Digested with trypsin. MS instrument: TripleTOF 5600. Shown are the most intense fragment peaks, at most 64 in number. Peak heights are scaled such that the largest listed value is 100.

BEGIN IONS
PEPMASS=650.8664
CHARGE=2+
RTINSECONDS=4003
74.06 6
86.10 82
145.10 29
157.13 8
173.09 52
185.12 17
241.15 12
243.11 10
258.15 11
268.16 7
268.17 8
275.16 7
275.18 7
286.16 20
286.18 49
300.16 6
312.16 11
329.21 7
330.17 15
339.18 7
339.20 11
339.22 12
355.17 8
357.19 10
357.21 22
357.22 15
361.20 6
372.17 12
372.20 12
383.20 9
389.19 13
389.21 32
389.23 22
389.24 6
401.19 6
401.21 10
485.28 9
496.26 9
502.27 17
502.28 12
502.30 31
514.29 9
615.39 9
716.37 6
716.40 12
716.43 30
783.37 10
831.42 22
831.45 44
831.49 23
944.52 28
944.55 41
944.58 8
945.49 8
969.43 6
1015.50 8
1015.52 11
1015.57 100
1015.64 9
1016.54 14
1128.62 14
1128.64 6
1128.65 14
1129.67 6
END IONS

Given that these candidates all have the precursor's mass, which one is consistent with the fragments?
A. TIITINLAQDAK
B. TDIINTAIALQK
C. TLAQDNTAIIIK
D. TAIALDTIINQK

Option: D; peptide: TAIALDTIINQK.

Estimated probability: 0.99
Fragment matches: 74.06 (a1), 86.10 (immonium L/I), 145.10 (a2), 157.13 (AI-CO internal), 173.09 (b2), 185.12 (AI internal), 243.11 (NQ internal), 258.15 (y2-NH3), 268.17 (b3-H2O), 275.18 (y2), 286.18 (b3), 312.16 (LDT-H2O internal), 329.21 (a4), 330.17 (LDT internal), 339.20 (b4-H2O), 357.21 (b4), 372.20 (y3-NH3), 389.21 (y3), 485.28 (y4-NH3), 502.30 (y4), 615.39 (y5), 716.43 (y6), 831.45 (y7), 944.55 (y8), 1015.57 (y9), 1128.65 (y10), 1129.67 (y10 M+1)